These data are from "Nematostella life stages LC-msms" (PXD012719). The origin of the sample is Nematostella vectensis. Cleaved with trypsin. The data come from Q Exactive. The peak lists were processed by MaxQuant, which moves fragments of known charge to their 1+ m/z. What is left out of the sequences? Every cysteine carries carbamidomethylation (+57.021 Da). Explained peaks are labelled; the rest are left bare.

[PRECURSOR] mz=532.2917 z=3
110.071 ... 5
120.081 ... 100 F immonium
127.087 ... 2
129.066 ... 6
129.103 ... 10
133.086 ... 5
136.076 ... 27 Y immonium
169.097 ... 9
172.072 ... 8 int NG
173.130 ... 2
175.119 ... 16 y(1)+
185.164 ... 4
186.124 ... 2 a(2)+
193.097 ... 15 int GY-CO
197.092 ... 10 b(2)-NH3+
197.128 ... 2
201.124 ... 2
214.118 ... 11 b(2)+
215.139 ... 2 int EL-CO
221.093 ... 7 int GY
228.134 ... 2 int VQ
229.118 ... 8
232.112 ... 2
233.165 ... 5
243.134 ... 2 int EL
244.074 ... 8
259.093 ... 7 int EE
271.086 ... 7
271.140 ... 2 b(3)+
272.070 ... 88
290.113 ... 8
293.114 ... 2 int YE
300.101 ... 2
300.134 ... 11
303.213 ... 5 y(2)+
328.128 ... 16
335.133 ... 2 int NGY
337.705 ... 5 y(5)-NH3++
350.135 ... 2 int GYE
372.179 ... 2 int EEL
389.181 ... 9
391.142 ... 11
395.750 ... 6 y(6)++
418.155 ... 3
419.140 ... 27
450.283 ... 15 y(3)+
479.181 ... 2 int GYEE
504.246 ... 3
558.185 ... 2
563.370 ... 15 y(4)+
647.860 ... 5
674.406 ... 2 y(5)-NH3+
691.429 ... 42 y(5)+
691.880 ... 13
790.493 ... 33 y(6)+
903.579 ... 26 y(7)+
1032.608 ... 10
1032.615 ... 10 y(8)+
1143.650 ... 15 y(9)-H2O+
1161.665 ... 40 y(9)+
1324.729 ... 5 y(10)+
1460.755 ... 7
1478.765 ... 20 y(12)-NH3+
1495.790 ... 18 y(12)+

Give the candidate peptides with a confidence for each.
VNGYEELVQIFKR 99%

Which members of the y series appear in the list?
y1, y2, y3, y4, y5, y6, y7, y8, y9, y10 and y12.